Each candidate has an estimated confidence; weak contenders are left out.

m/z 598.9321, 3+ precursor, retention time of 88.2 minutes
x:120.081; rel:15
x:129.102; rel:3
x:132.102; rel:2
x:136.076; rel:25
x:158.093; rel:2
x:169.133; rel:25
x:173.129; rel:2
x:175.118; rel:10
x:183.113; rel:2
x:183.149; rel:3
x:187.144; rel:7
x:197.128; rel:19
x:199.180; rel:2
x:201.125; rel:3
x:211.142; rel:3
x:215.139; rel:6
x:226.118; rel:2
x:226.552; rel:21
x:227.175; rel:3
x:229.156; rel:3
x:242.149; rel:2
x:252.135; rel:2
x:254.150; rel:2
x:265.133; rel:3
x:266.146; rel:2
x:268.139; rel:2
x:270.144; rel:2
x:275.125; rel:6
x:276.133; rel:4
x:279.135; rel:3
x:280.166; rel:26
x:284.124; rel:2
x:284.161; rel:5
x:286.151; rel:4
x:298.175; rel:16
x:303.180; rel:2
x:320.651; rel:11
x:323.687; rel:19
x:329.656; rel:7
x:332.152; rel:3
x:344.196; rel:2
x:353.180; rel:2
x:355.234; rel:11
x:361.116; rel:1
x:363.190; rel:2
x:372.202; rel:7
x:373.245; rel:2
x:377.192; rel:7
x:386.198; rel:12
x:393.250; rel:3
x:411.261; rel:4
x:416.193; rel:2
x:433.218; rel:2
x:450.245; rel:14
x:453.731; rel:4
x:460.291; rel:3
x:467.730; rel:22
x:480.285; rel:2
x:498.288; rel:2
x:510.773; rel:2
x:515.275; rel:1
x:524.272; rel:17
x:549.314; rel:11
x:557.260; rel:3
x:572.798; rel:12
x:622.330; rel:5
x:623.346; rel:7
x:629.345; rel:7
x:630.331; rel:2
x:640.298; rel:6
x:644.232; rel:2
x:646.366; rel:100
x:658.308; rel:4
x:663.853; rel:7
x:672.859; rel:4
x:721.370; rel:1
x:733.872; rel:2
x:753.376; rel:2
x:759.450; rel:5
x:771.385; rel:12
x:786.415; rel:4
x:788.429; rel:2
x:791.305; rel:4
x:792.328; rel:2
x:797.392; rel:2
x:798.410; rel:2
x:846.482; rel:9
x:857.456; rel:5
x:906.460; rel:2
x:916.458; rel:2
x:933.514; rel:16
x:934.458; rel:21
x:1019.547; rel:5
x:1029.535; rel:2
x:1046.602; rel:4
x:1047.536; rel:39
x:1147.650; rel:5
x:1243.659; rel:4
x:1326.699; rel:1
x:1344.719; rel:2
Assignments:
immonium F 120.081
immonium Y 136.076
y1-NH3 158.093
y1 175.118
b3 361.116
y4 460.291
y5 623.346
b6 644.232
y6 786.415
b7 791.305
y7 857.456
Possible peptides: {"C[Carbamidomethyl]EAPEGFM[Oxidation]AYYTALR": "90%"}
Molecular formula: C79H115N19O25S2; Mass error: -0.5 ppm; Matched intensity: 11%; Backbone bonds with an ion: 8 of 14; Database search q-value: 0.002; Taxon: Fervidobacterium changbaicum; Measured neutral mass: 1793.774 Da

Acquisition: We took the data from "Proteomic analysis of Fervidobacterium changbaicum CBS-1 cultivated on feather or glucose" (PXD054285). Organism of origin: Fervidobacterium changbaicum. Sample conditions: strain: CBS-1; genome: CP026721. Protease: trypsin. The spectra were recorded on Orbitrap Exploris 480.